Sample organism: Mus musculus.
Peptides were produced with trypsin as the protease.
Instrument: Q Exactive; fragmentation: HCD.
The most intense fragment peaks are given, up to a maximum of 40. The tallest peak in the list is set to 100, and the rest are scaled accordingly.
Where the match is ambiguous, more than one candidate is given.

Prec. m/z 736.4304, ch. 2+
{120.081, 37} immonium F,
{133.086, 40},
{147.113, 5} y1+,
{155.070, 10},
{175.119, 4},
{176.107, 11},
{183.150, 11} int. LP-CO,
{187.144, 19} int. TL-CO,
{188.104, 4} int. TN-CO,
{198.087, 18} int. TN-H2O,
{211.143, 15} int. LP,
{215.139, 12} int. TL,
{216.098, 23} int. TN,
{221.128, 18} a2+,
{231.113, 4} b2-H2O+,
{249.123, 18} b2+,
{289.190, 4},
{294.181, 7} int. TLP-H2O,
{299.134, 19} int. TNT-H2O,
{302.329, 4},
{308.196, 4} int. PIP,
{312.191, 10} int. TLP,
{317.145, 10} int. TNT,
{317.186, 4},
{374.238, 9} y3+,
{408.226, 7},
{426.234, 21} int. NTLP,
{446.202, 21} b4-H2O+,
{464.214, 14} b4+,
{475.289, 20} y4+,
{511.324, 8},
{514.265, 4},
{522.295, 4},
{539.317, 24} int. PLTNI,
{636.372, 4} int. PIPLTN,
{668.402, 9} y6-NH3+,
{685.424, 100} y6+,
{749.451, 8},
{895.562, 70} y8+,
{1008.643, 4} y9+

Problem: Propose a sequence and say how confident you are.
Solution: FTNTLPIPLTNIK
P(correct): 99%

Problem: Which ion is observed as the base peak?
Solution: Peak m/z 685.424 -> y6+: the last 6 residues (PLTNIK), charge 1+.

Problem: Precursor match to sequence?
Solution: The calculated m/z equals 736.4296; accordingly, the error equals +1.1 ppm.

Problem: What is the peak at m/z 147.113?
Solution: The ion observed at m/z 147.113 is y1+. It represents the last residue (K), charge 1+.